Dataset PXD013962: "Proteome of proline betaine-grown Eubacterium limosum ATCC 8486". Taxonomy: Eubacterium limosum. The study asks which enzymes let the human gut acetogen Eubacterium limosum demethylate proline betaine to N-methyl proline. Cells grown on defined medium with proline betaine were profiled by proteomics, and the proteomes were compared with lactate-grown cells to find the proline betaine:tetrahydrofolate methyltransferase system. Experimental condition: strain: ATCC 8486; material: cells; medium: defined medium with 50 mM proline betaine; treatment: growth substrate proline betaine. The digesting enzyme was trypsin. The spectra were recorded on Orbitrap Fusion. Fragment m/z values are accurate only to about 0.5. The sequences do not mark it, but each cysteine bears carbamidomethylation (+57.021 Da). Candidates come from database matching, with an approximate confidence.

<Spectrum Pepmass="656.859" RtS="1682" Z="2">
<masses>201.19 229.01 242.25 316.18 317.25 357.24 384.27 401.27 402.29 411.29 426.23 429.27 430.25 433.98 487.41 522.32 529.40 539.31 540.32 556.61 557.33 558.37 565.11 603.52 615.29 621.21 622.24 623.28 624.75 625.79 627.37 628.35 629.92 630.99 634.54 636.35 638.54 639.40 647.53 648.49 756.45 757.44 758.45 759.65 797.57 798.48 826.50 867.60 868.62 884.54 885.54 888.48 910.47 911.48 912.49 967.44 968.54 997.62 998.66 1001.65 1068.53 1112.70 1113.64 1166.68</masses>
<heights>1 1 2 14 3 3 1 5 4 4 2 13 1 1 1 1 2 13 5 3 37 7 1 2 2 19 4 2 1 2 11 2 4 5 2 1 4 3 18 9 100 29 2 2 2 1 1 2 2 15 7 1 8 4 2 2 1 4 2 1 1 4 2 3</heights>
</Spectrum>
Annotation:
317.25: y3
756.45: y8
884.54: y9
997.62: y10
1112.70: y11
316.18: b3
429.27: b4
557.33: b5
1166.68: b12
242.25: y2-H2O
411.29: b4-H2O
539.31: b5-H2O
401.27: a4
430.25: b4 M+1
558.37: b5 M+1
757.44: y8 M+1
885.54: y9 M+1
998.66: y10 M+1
1113.64: y11 M+1
Rank 1: SLDLQPGDVAGIK
P(correct): 0.99
Modifications: none | Taxon: Eubacterium limosum | Observed mass: 1311.703 Da | Order taken from the database: S1-L2, P6-A10, G11-I12